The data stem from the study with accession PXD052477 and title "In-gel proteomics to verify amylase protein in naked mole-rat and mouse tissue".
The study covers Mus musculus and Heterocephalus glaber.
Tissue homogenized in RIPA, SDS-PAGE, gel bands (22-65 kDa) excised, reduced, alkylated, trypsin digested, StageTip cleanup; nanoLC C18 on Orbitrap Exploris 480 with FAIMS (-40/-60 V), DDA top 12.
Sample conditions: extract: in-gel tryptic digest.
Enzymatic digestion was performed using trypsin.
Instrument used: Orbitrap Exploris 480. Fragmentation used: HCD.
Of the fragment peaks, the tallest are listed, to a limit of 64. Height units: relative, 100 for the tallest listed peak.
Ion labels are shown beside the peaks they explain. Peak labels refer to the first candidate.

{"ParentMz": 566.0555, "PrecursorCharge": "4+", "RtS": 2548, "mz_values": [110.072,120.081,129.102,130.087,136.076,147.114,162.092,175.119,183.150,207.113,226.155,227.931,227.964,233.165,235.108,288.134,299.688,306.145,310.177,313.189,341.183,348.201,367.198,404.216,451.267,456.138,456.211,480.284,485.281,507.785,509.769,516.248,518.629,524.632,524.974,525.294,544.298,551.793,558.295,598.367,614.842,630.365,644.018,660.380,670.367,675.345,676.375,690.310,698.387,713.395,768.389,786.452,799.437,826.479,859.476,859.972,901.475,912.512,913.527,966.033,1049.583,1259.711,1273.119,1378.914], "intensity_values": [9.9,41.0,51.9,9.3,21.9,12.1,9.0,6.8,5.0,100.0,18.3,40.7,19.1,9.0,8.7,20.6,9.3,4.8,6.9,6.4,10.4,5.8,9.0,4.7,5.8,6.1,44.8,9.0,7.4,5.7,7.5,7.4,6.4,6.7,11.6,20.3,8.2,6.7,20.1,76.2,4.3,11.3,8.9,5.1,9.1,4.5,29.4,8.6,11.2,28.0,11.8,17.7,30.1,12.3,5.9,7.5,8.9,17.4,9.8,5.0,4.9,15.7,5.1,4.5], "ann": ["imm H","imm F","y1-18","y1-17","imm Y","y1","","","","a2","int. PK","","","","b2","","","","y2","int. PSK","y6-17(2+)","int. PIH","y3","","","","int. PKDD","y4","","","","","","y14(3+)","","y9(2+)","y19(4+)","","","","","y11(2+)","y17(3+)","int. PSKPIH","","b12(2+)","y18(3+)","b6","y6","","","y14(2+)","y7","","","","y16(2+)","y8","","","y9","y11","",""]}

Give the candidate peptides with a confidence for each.
SFPKDDPSKPIHLTAFLGYK
Posterior probability: 99%